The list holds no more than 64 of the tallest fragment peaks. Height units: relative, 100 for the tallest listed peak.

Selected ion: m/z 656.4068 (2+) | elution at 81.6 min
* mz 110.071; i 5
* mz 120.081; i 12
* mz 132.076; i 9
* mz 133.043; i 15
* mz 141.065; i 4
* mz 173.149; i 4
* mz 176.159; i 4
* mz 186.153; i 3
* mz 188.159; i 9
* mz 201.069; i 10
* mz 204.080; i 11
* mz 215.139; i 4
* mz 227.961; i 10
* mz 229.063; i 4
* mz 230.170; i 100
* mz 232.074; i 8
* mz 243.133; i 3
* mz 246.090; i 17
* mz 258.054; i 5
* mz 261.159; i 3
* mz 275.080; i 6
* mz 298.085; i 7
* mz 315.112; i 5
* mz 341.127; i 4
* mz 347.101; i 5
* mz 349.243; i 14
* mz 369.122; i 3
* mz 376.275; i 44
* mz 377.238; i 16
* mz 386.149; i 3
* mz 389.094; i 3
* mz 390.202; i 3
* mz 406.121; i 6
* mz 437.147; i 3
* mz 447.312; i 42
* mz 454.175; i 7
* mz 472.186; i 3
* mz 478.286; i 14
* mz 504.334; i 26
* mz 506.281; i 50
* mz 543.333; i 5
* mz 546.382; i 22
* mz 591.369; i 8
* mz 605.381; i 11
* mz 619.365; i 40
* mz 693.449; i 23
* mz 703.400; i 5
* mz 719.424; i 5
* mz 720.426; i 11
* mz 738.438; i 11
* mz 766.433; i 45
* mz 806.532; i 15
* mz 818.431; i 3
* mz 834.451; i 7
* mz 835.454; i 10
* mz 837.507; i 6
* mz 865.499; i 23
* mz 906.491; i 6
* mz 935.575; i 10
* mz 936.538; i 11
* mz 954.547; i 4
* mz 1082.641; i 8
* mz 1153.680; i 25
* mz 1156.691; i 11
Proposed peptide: [+229.1629]-FELFVAK[+229.1629]
Probability correct: 99%
Precursor mass error: -1.0 ppm | Intensity explained: 62% | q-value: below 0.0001
Interpreted peaks:
* mz 110.071; i 5; label ?
* mz 120.081; i 12; label imm. F
* mz 132.076; i 9; label ?
* mz 133.043; i 15; label ?
* mz 141.065; i 4; label ?
* mz 173.149; i 4; label ?
* mz 176.159; i 4; label ?
* mz 186.153; i 3; label ?
* mz 188.159; i 9; label ?
* mz 201.069; i 10; label ?
* mz 204.080; i 11; label ?
* mz 215.139; i 4; label internal-EL-CO
* mz 227.961; i 10; label ?
* mz 229.063; i 4; label ?
* mz 230.170; i 100; label intact tag
* mz 232.074; i 8; label ?
* mz 243.133; i 3; label internal-EL
* mz 246.090; i 17; label ?
* mz 258.054; i 5; label ?
* mz 261.159; i 3; label internal-LF
* mz 275.080; i 6; label ?
* mz 298.085; i 7; label ?
* mz 315.112; i 5; label ?
* mz 341.127; i 4; label ?
* mz 347.101; i 5; label ?
* mz 349.243; i 14; label a1
* mz 369.122; i 3; label ?
* mz 376.275; i 44; label y1
* mz 377.238; i 16; label b1
* mz 386.149; i 3; label ?
* mz 389.094; i 3; label ?
* mz 390.202; i 3; label internal-ELF
* mz 406.121; i 6; label ?
* mz 437.147; i 3; label ?
* mz 447.312; i 42; label y2
* mz 454.175; i 7; label ?
* mz 472.186; i 3; label ?
* mz 478.286; i 14; label a2
* mz 504.334; i 26; label ?
* mz 506.281; i 50; label b2
* mz 543.333; i 5; label ?
* mz 546.382; i 22; label y3
* mz 591.369; i 8; label a3
* mz 605.381; i 11; label ?
* mz 619.365; i 40; label b3
* mz 693.449; i 23; label y4
* mz 703.400; i 5; label ?
* mz 719.424; i 5; label ?
* mz 720.426; i 11; label ?
* mz 738.438; i 11; label a4
* mz 766.433; i 45; label b4
* mz 806.532; i 15; label y5
* mz 818.431; i 3; label ?
* mz 834.451; i 7; label ?
* mz 835.454; i 10; label ?
* mz 837.507; i 6; label a5
* mz 865.499; i 23; label b5
* mz 906.491; i 6; label ?
* mz 935.575; i 10; label y6
* mz 936.538; i 11; label b6
* mz 954.547; i 4; label ?
* mz 1082.641; i 8; label ?
* mz 1153.680; i 25; label ?
* mz 1156.691; i 11; label ?

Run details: The sample was taken from Drosophila melanogaster. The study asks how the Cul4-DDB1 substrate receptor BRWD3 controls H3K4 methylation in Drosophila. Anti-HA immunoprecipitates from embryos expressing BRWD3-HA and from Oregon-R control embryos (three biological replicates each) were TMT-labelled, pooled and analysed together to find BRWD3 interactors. The sample: material: embryos; time: 18-24 h after egg laying; extract: anti-HA immunoprecipitation; mixed conditions: BRWD3-HA IP and Oregon-R control IP, 3 replicates each. Proteins were digested with trypsin. Instrument: Orbitrap Fusion; fragmentation: HCD.